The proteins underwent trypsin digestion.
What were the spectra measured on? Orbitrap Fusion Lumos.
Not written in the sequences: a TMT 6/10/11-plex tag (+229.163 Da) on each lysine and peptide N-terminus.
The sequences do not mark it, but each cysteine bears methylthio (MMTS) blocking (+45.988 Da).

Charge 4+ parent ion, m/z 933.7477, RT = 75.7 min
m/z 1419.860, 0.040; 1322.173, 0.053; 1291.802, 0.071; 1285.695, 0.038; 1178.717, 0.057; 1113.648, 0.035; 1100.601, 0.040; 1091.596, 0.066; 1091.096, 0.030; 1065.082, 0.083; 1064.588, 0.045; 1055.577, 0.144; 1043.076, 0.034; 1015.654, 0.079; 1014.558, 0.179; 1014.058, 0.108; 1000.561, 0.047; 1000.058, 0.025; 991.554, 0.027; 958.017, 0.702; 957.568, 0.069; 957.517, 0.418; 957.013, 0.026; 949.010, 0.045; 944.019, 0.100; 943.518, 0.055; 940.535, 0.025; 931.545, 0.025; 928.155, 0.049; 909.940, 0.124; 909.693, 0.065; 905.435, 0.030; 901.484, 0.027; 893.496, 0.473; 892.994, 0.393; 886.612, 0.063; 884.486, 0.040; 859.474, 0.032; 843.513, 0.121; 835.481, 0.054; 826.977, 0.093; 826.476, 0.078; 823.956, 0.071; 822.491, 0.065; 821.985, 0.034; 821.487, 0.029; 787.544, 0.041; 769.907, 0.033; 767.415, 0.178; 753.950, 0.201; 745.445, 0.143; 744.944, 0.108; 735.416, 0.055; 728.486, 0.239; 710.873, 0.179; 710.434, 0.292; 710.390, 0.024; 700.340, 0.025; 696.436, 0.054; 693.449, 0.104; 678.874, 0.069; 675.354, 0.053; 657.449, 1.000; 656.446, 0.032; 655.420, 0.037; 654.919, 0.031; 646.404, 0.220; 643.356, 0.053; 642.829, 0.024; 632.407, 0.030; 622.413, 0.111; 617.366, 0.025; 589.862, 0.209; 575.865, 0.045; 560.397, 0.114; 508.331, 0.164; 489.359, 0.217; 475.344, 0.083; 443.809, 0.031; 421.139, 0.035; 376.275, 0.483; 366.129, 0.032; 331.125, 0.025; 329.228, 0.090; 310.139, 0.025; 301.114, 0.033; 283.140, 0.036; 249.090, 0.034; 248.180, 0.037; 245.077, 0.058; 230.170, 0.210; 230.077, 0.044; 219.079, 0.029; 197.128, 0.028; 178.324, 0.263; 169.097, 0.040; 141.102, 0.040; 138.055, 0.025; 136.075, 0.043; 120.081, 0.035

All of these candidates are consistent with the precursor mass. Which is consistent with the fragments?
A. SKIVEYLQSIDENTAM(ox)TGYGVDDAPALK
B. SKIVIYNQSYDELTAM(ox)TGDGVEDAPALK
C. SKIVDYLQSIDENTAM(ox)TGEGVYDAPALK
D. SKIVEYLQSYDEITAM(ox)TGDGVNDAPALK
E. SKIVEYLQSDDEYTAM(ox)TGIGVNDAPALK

D fits best.

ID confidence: near certain
Fragment assignments:
imm. Y	136.08
int AP-CO	141.10
int AP	169.10
int AM(ox)	219.08
int ND	230.08
tag ion	230.17
int DE	245.08
int M(ox)T	249.09
int NDA	301.11
y4^2	329.23
int TGDG	331.13
int SYD	366.13
y1	376.28
int M(ox)TGD	421.14
b4^2	443.81
y2	489.36
b5^2	508.33
y3	560.40
b6^2	589.86
y11^2	643.36
b7^2	646.40
b2-H2O	656.45
y4	657.45
b8^2	710.43
y5	728.49
b9-H2O^2	744.94
b9-H2O^2+i	745.45
b9^2	753.95
b3	787.54
b10^2	835.48
y6	843.51
b11-NH3^2	884.49
b4	886.61
b11^2	892.99
b11^2+i	893.50
y7-NH3	940.54
b12-NH3^2	949.01
b12^2	957.52
b12^2+i	958.02
b13^2	1014.06
b13^2+i	1014.56
b5	1015.65
b14-H2O^2	1055.58
b14^2	1064.59
b14^2+i	1065.08
b15-H2O^2	1091.10
b15-NH3^2	1091.60
y9	1113.65
b6	1178.72
y11	1285.70
b7	1291.80
b8	1419.86